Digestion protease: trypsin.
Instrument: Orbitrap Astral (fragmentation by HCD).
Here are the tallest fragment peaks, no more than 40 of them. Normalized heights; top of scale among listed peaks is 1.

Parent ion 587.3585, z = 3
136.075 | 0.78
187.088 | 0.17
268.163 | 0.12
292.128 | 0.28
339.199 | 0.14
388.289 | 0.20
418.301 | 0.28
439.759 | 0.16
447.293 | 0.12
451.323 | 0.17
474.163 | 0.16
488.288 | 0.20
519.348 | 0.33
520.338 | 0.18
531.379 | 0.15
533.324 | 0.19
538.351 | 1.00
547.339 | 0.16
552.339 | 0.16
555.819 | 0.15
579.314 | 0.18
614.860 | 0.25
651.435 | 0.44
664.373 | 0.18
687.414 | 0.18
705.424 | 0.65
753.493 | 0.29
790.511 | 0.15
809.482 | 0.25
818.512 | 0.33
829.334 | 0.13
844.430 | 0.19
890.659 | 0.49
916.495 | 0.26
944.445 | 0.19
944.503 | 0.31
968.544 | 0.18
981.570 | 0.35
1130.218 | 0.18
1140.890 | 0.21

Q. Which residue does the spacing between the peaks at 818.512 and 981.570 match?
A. The difference is 163.058, which corresponds to tyrosine (Y), residue mass 163.063.

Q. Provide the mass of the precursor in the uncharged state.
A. 1759.054 Da, calculated as (m/z − 1.00728) × 3.

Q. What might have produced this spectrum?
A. (+304.21)-LTWLYQLSK(+304.21), probability 99%

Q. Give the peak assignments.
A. 136.08 immonium Y, 292.13 internal YQ, 418.30 b1, 451.32 y1, 519.35 b2, 520.34 y2-H2O, 538.35 y2, 651.44 y3, 687.41 b3-H2O, 705.42 b3, 790.51 a4, 818.51 b4, 981.57 b5

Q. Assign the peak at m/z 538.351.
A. At m/z 538.351 the ion is y2, which denotes the last 2 residues (SK), charge 1+.

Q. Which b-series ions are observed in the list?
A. b1, b2, b3, b4 and b5.

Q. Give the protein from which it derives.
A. Cullin-1 (CUL1, Q13616), residues 579 to 587.

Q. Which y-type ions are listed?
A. y1, y2 and y3.